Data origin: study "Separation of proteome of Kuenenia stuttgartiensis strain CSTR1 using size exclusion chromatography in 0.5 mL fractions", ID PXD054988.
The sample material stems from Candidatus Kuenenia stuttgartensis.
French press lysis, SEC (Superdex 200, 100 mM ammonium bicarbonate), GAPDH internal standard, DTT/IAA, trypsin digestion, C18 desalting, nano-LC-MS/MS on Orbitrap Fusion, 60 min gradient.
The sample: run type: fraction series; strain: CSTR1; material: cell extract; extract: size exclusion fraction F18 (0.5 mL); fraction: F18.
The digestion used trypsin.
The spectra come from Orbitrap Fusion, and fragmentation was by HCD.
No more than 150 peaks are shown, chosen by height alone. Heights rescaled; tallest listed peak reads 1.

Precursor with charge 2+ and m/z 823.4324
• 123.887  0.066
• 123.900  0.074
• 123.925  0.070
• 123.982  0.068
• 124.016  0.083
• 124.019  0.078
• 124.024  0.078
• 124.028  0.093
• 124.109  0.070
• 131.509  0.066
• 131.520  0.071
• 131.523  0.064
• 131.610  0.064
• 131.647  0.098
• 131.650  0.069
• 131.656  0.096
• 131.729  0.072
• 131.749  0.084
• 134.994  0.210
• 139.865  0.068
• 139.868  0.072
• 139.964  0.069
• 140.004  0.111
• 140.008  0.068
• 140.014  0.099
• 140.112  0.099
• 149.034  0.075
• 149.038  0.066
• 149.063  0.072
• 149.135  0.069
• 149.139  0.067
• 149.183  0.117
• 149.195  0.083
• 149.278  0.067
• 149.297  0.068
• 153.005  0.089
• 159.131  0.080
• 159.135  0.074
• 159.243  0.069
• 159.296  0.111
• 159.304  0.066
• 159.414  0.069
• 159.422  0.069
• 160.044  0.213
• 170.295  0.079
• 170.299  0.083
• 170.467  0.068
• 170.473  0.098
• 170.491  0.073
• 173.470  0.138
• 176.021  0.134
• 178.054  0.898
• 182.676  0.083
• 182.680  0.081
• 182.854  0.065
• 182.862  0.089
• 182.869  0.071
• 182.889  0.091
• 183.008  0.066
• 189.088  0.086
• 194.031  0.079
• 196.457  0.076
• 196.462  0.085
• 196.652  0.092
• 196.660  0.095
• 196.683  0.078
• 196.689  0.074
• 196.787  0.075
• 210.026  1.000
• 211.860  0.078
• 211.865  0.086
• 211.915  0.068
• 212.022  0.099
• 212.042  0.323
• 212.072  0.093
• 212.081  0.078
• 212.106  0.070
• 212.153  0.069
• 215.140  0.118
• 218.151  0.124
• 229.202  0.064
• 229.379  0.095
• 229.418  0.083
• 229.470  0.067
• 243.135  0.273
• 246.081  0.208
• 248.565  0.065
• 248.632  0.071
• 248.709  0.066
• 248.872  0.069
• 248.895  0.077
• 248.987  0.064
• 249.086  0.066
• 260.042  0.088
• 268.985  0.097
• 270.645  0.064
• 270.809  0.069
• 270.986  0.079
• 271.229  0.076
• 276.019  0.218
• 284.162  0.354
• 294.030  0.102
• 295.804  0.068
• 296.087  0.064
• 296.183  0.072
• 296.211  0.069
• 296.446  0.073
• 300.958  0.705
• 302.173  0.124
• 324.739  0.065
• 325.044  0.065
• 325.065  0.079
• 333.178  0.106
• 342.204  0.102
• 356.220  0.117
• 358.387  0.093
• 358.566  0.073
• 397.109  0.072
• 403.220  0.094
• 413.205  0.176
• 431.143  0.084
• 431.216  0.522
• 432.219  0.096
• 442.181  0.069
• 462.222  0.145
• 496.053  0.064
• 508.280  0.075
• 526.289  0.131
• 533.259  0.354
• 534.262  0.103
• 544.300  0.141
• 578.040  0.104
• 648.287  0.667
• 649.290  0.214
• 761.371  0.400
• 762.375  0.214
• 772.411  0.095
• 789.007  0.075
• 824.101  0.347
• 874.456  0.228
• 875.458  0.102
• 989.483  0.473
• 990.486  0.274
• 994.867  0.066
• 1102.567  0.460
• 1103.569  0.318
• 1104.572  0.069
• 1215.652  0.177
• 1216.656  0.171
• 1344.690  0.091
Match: STLEILDIIN(deam)AEDAK
Certainty: confident
Modified residues: deamidation on N10
Monoisotopic mass: 1644.8458 Da
Precursor error: +2.7 ppm
Intensity explained: 35%
Bond coverage: 12 of 14
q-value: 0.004
Order taken from the database: S1-T2, A14-K15
Marked peaks: 189.088 b2, 218.151 y2, 284.162 b3-H2O, 302.173 b3, 333.178 y3, 342.204 ILD internal, 356.220 LEI internal, 403.220 a4, 413.205 b4-H2O, 431.143 N(deam)AED internal, 431.216 b4, 432.219 b4 iso1, 462.222 y4, 526.289 b5-H2O, 533.259 y5, 534.262 y5 iso1, 544.300 b5, 648.287 y6, 649.290 y6 iso1, 761.371 y7, 762.375 y7 iso1, 772.411 b7, 874.456 y8, 875.458 y8 iso1, 989.483 y9, 990.486 y9 iso1, 1102.567 y10, 1103.569 y10 iso1, 1104.572 y10 iso2, 1215.652 y11, 1216.656 y11 iso1, 1344.690 y12